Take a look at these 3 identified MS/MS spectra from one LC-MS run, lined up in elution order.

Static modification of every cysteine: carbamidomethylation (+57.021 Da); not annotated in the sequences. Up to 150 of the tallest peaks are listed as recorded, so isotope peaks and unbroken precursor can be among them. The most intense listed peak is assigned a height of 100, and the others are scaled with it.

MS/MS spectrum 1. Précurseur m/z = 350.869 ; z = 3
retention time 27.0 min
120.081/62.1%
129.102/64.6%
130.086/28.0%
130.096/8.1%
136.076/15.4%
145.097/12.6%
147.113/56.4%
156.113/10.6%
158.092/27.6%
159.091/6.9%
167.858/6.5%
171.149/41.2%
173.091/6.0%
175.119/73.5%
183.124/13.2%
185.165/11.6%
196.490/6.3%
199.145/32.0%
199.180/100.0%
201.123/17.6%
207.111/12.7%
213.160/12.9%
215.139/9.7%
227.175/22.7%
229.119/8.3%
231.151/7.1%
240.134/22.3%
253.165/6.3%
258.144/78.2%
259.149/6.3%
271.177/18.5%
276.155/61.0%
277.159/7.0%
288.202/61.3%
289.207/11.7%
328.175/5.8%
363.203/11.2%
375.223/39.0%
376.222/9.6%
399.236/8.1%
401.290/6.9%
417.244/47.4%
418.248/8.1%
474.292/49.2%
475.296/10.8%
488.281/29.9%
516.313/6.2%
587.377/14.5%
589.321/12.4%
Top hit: KSFVTAEIR (confidence 99%)
Peak assignments: Imm-F = 120.081 | y1-NH3 = 158.092 | y1 = 175.119 | y2-NH3 = 271.177 | y2 = 288.202 | y2 isotope = 289.207 | b3 = 363.203 | y3-H2O = 399.236 | y3 = 417.244 | y3 isotope = 418.248 | y4 = 488.281 | y5 = 589.321

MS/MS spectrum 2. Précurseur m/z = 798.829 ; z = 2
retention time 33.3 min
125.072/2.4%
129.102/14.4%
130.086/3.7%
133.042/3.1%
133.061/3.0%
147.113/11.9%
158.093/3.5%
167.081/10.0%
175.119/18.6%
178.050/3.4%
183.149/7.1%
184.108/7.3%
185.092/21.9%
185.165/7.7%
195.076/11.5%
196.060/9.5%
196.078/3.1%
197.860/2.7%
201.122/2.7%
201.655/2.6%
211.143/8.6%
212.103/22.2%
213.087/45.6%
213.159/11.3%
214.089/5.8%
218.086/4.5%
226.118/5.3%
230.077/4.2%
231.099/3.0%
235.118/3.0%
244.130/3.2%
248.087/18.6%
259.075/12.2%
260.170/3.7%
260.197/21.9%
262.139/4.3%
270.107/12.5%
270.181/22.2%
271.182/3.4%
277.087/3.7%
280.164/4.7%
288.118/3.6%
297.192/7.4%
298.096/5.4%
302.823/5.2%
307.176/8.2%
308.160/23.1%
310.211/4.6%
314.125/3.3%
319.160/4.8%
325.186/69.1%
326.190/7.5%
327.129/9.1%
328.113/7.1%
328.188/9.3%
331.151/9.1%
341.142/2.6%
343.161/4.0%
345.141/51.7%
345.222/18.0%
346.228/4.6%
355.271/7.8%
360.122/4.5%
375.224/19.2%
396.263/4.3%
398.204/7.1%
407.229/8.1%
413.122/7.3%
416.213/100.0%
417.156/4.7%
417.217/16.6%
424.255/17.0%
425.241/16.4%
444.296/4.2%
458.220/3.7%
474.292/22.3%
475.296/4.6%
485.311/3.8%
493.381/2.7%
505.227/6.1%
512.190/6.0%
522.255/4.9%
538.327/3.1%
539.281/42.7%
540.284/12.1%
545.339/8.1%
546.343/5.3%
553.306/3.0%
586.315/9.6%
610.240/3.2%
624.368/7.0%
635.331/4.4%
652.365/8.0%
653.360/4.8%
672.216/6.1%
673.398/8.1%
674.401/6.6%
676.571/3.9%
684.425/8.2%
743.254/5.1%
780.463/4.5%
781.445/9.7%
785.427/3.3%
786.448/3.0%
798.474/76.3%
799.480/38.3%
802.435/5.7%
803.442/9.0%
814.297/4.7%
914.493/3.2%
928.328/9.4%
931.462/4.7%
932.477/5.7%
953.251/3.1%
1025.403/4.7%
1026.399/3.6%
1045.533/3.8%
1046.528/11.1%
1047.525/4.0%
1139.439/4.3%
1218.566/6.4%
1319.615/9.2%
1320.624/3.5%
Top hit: NPHCDVCAANLPDN (confidence 90%)
Peak assignments: Imm-C(cam) = 133.042 | y1 = 133.061 | a2 = 184.108 | b2-NH3 = 195.076 | b2-NH3 isotope = 196.078 | b2 = 212.103 | y2-H2O = 230.077 | y2 = 248.087 | y3-H2O = 327.129 | y3-NH3 = 328.113 | b3-H2O = 331.151 | y3 = 345.141 | y4 = 458.220 | b9 = 1025.403 | b9 isotope = 1026.399 | b10 = 1139.439
Probably co-isolated: EM(ox)TGDNEEQTVGIR, 2+, precursor 797.85. Ions: y1 = 175.119 | b2 = 277.087 | y3 = 345.222 | y4 = 444.296 | y5 = 545.339 | y6 = 673.398 | y9 = 1045.533

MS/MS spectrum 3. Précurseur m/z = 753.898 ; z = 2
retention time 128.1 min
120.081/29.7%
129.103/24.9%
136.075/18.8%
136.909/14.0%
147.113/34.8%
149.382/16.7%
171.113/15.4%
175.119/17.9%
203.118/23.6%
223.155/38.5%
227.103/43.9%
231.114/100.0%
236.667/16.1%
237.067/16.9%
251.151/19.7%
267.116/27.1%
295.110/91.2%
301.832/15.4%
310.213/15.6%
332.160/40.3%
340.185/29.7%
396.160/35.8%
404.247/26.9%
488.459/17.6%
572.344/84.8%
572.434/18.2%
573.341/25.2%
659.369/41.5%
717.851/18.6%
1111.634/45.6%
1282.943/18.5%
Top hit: M(ox)FTPELLSPAGSLK (confidence 90%)
Peak assignments: Imm-F = 120.081 | y1-H2O = 129.103 | y1 = 147.113 | internal PE = 227.103 | b2-CH4SO = 231.114 | a2 = 267.116 | b2 = 295.110 | b3-CH4SO = 332.160 | internal PEL = 340.185 | b3 = 396.160 | y4 = 404.247 | y6 = 572.344 | y7 = 659.369 | y11 = 1111.634

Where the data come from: The study covers Candida albicans and Proteus mirabilis HI4320. Experimental condition: strain: HI4320; medium: KBM cell culture medium; treatment: none (unconditioned medium); time: 5 h. Digest: trypsin. The instrument in this experiment was Q Exactive HF.